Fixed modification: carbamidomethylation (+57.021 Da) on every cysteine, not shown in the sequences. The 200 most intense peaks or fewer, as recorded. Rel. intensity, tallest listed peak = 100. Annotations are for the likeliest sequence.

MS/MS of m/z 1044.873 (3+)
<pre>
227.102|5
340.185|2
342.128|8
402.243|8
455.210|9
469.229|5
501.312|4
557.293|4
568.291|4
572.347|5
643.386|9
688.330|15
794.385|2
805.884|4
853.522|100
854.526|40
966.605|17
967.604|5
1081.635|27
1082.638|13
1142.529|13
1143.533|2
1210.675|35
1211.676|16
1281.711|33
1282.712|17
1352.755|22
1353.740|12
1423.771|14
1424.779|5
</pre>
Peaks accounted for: y3+ at 402.243, y4+ at 501.312, y5+ at 572.347, y6+ at 643.386, y8+ at 853.522, y9+ at 966.605, y10+ at 1081.635, y11+ at 1210.675, y12+ at 1281.711, y13+ at 1352.755, y14+ at 1423.771, b6+ at 688.330, b10+ at 1142.529, b14++ at 805.884, internal-PE at 227.102, internal-ELP at 340.185, internal-PED at 342.128, internal-LPED at 455.210, internal-ELPE at 469.229, internal-PEIEV at 568.291, y8+ isotope at 854.526, y9+ isotope at 967.604, y10+ isotope at 1082.638, b10+ isotope at 1143.533, y11+ isotope at 1211.676, y12+ isotope at 1282.712, y14+ isotope at 1424.779
Possible peptides:
#1 MKEGELPEDLPEIEVAAAEDLPIAAVLNR [high, 99%]
Modifications: none
Molecular formula: C137H226N34O47S
Matched intensity: 96%
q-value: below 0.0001
Organism: Pseudomonas putida
Residues the ladder does not order: M1-L6, P7-L10, P11-E14, P22-I23, L27-R29

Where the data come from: Material from Pseudomonas putida KT2440 was analysed. The sample: strain: PaW85 (KT2440 isogenic); material: whole cells; genotype: rluA deletion; medium: M9 glucose + casamino acids; time: mid-log phase. enzyme=trypsin. Spectrometer: LTQ Orbitrap XL.